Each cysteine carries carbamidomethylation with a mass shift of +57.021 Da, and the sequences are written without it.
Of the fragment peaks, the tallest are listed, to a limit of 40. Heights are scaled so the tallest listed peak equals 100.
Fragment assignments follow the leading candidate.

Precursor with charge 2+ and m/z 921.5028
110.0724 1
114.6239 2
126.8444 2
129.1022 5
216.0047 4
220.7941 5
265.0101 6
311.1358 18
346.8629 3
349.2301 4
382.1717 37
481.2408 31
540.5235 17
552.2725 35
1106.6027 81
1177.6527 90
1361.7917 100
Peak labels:
1106.60  y12
1177.65  y13 +A
1361.79  y15 +AL
311.14  b3 +[-17.0265]-QQA
382.17  b4 +A
481.24  b5 +V
552.27  b6 +A
110.07  Imm-H
Rank 1: [-17.0265]-QQAAVALASLAAAHPAAAAR
Posterior probability: 90%
Mods: cyclisation to pyroglutamate on the N-terminus | Source protein: Uncharacterized protein (CHLRE_16g684100v5, A0A2K3CUV0) | Protein positions: 481-500 | Order not shown by the fragments: Q1-A3, S9-R20

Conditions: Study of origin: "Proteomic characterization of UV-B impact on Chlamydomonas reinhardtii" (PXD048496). Taxon: Chlamydomonas reinhardtii. Conditions of this sample: material: cells, membrane-enriched pellet; treatment: control (UV-B blocked); time: 16 h; medium: High Salt Medium. Digestion of the proteins employed trypsin. MS/MS acquired on Q Exactive HF.